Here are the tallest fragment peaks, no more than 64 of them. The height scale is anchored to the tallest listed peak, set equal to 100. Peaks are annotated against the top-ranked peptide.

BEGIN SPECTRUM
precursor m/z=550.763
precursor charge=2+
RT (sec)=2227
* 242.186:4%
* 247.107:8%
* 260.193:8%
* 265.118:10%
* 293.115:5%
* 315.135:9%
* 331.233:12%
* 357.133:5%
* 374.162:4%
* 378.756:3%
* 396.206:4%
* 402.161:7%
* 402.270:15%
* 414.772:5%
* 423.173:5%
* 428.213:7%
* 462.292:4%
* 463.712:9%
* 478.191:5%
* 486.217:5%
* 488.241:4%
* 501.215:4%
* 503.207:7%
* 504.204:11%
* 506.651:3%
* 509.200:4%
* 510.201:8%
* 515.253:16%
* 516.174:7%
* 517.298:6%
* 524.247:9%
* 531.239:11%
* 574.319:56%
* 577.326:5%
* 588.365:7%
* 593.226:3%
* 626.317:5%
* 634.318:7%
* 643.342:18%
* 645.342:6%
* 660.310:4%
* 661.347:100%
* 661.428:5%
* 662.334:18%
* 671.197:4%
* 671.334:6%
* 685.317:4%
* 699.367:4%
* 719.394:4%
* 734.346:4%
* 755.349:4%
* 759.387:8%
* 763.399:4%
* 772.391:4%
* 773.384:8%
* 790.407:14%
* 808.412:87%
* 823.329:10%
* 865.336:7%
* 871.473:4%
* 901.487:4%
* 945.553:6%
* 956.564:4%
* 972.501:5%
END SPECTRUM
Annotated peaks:
y2+: 260.193
y3+: 331.233
y4+: 402.270
y5+: 517.298
y6+: 574.319
y7+: 661.347
y8+: 808.412
b2+: 293.115
y2-H2O+: 242.186
y7-H2O+: 643.342
y8-H2O+: 790.407
y8-NH3++: 396.206
b4-H2O+: 509.200
b8-H2O+: 823.329
a2+: 265.118
Candidate sequences: {"EYFSGDAALK": 0.99}
Explained intensity: 54%
Bonds covered: 7 of 9
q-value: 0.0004
Residues the ladder does not order: E1-Y2, L9-K10

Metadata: Proteolytic enzyme: trypsin. Instrument of acquisition: timsTOF Pro.